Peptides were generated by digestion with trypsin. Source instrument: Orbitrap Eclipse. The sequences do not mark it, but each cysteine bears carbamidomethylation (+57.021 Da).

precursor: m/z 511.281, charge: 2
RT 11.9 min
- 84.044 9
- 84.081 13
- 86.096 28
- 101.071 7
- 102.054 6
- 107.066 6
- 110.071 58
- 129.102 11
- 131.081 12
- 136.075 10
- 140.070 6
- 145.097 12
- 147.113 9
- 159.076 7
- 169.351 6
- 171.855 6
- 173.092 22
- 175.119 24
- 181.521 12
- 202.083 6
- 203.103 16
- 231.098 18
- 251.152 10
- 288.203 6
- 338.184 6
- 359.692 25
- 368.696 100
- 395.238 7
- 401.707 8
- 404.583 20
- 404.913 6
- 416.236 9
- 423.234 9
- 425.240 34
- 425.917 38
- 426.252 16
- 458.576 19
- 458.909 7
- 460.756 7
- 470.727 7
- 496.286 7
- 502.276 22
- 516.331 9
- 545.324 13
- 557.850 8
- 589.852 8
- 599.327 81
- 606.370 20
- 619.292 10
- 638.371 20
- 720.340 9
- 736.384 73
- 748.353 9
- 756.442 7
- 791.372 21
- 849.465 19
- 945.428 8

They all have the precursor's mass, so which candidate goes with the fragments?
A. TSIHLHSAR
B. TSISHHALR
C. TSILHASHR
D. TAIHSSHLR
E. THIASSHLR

It is D, TAIHSSHLR.

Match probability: 0.99
Explained peaks: 86.096 is imm L/I; 110.071 is imm H; 145.097 is a(2)+; 173.092 is b(2)+; 175.119 is y(1)+; 251.152 is int IH; 288.203 is y(2)+; 338.184 is int IHS; 359.692 is y(6)-H2O++; 368.696 is y(6)++; 395.238 is a(4)+; 416.236 is y(7)-H2O++; 423.234 is b(4)+; 425.240 is y(7)++; 460.756 is y(8)++; 502.276 is p-H2O++; 599.327 is y(5)+; 736.384 is y(6)+; 849.465 is y(7)+